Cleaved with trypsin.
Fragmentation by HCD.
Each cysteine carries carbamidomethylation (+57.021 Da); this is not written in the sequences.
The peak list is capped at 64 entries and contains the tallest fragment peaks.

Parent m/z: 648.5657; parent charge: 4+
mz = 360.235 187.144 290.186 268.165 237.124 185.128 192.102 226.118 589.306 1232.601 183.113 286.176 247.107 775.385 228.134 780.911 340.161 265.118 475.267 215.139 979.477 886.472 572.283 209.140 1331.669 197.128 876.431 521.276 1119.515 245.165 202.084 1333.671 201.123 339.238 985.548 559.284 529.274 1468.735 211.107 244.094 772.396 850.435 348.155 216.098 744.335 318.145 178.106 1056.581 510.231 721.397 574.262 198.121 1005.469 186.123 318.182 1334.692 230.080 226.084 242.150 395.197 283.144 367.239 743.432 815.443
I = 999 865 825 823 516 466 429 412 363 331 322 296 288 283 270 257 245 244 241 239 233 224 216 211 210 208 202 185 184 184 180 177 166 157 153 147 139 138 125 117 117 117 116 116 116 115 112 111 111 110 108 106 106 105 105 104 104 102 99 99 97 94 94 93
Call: ATYTLNSDGTVHVLNETWNDGKR (strong)
Calculated monoisotopic mass: 2590.2412 Da; Matched intensity: 21%; Bonds covered: 9 of 22; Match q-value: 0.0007; Residues the ladder does not order: A1-V11, N19-D20, G21-R23
What each peak is:
* 360.235 = y3
* 589.306 = y5
* 1232.601 = y10
* 775.385 = y6
* 572.283 = y5-NH3
* 1331.669 = y11
* 876.431 = y7
* 1119.515 = y9
* 1468.735 = y12
* 318.145 = b3-H2O
* 1005.469 = y8